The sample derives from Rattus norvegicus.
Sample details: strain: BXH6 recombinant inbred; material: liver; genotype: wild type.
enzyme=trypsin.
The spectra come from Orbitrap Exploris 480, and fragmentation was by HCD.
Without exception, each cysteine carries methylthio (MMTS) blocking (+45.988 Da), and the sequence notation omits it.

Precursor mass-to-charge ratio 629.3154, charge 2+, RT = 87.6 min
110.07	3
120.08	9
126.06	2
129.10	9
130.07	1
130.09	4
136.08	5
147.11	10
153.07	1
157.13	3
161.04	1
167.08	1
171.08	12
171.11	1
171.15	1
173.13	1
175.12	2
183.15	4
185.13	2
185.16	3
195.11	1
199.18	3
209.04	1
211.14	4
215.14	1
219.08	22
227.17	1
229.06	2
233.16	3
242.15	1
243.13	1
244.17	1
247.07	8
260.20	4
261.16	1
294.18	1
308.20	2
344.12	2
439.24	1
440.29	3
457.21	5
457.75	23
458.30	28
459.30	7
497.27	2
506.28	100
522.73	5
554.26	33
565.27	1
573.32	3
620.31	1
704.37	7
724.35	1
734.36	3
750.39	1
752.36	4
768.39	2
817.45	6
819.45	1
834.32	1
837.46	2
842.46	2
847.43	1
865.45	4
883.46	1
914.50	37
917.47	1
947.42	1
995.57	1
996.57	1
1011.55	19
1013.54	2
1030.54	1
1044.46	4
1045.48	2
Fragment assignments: 147.11 = y1 +K; 260.20 = y2 +L; 573.32 = y5 +DPT; 704.37 = y6 +M; 817.45 = y7 +L; 914.50 = y8 +P; 457.75 = y8^2; 1011.55 = y9 +P; 506.28 = y9^2; 247.07 = b2 +DM; 344.12 = b3 +P; 554.26 = b5 +PL; 129.10 = y1-18; 130.09 = y1-17; 440.29 = y4-18; 497.27 = y9-18^2; 229.06 = b2-18; 219.08 = a2; 620.31 = p-18^2; 183.15 = PL-28 internal; 195.11 = PP internal; 211.14 = PL internal; 215.14 = TL internal; 308.20 = PPL internal; 439.24 = MPPL internal; 457.21 = PLMD internal
Plausible peptides: {"DMPPLMDPTLK": "almost certain"}
Modified residues: none
Chemical formula: C55H92N12O17S2
Explained intensity: 69%
Bond coverage: 7 of 10
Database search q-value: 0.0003
Protein: glutathione transferase (Gstt3, A0A8I6GKZ0)
Protein positions: 276-286
Order not fixed by the main ion series: D1-M2, D7-T9